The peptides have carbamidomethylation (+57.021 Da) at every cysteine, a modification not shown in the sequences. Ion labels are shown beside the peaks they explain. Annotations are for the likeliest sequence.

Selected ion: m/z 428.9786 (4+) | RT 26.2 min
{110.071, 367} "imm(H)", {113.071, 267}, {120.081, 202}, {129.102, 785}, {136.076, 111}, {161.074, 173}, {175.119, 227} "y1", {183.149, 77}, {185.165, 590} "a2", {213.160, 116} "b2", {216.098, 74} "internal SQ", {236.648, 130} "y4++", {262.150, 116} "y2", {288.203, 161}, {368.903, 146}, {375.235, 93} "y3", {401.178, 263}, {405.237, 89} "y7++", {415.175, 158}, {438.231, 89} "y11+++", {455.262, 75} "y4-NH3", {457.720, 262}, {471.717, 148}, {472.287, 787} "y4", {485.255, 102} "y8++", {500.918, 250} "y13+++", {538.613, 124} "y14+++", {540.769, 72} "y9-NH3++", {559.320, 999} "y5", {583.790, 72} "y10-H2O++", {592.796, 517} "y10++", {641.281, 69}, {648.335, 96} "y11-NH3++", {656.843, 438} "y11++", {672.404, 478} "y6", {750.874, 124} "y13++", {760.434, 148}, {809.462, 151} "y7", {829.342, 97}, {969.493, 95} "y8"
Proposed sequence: VLGMKSQCHLSPISR
Match confidence: almost certain
Alternatives: none close
PTMs: only the fixed ones | Error: -0.5 ppm | Intensity explained: 67% | Cleavages seen: 12 of 14

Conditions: Recorded for this sample: run type: standard. Acquired with HCD fragmentation. Sample: chemically synthesised peptides.